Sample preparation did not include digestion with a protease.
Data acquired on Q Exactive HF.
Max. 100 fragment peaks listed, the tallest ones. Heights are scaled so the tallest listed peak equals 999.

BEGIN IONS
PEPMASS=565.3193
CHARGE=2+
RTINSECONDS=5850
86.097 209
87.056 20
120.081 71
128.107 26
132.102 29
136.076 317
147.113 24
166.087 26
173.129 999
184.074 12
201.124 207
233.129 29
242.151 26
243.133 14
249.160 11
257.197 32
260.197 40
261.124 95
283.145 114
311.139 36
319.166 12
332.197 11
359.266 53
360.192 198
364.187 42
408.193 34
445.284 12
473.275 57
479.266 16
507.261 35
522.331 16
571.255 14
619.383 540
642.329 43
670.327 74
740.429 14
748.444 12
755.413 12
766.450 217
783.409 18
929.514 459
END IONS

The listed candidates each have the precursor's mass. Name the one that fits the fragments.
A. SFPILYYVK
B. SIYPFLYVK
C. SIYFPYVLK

C

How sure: 99%
Peak identities:
86.097 imm(L/I)
120.081 imm(F)
136.076 imm(Y)
147.113 y1
173.129 a2
201.124 b2
233.129 int PY-28
260.197 y2
261.124 int PY
283.145 int YF-28
311.139 int YF
359.266 y3
360.192 int PYV
364.187 b3
408.193 int YFP
473.275 int PYVL
507.261 int FPYV
522.331 y4
571.255 int YFPY
619.383 y5
766.450 y6
929.514 y7